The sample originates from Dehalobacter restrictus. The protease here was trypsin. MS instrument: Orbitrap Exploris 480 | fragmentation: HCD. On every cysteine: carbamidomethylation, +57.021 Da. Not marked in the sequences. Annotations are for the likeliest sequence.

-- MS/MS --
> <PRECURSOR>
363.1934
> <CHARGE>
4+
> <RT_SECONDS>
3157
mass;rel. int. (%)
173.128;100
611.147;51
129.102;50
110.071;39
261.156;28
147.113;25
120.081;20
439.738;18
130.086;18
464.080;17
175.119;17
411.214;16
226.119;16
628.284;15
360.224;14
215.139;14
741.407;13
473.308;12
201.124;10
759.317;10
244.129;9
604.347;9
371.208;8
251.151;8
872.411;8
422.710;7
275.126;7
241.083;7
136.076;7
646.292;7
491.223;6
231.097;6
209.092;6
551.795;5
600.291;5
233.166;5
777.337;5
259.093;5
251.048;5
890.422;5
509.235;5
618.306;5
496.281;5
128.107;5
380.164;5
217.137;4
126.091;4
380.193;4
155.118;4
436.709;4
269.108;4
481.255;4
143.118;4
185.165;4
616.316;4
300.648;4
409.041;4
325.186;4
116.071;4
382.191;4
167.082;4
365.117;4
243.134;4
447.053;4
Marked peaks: 147.113 -> y1 +K | 261.156 -> y2 +N | 360.224 -> y3 +V | 473.308 -> y4 +L | 604.347 -> y5 +M | 741.407 -> y6 +H | 371.208 -> y6++ | 439.738 -> y7++ +H | 496.281 -> y8++ +L | 201.124 -> b2 +SL | 129.102 -> y1-H2O | 130.086 -> y1-NH3 | 244.129 -> y2-NH3 | 551.795 -> y9-H2O++ | 616.316 -> y10-H2O++ | 173.128 -> a2 | 215.139 -> int. LE-CO | 231.097 -> int. EE-CO | 241.083 -> int. EE-H2O | 243.134 -> int. LE | 251.151 -> int. LH | 259.093 -> int. EE | 269.108 -> int. HM | 275.126 -> int. HH | 380.193 -> int. ELH | 382.191 -> int. HML | 509.235 -> int. EELH | 110.071 -> immonium H
Peptide: SLEELHHMLVNK 99%
Modified residues: none
Calculated monoisotopic mass: 1448.7446 Da
Precursor mass error: -0.1 ppm
Intensity explained: 59%
Cleavages seen: 9 of 11
Protein: Glutamyl-tRNA(Gln) amidotransferase subunit A (gatA, A0A857DIK4)
Protein's organism: Dehalobacter restrictus
Neutral mass: 1448.744 Da
Stretches of unproven order: S1-L2